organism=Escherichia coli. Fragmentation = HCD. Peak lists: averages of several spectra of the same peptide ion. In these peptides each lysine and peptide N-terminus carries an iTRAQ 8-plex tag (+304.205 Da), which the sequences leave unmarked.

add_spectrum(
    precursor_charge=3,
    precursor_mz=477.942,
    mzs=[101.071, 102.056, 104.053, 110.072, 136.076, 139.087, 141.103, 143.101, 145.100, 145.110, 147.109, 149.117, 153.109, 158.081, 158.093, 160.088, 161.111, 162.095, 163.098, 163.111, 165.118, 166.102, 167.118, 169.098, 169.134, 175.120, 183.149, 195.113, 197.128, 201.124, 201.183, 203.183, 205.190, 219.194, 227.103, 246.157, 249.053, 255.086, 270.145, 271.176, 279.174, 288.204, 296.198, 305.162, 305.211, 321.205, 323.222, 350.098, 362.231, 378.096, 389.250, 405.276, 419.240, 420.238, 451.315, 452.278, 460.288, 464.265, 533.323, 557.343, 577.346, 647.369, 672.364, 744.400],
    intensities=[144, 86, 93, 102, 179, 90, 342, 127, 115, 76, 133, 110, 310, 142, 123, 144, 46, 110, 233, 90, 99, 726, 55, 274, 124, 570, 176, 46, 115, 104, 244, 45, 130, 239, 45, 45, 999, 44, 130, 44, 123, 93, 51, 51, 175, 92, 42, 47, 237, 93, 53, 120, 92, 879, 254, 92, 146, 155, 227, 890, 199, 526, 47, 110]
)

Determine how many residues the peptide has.
10 residues long.

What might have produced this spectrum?
DLNIDPATLR [0.99]

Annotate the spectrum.
158.09: y1-NH3
175.12: y1
270.15: PAT internal
271.18: y2-NH3
279.17: y5++
288.20: y2
305.21: cleaved tag
389.25: y3
420.24: b1
460.29: y4
533.32: b2
557.34: y5
647.37: b3
672.36: y6

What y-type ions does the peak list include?
y1, y2, y3, y4, y5 and y6.

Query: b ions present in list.
b1, b2 and b3.

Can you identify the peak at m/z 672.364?
The peak at m/z 672.364 is assigned to y6, which represents the last 6 residues (DPATLR), charge 1+.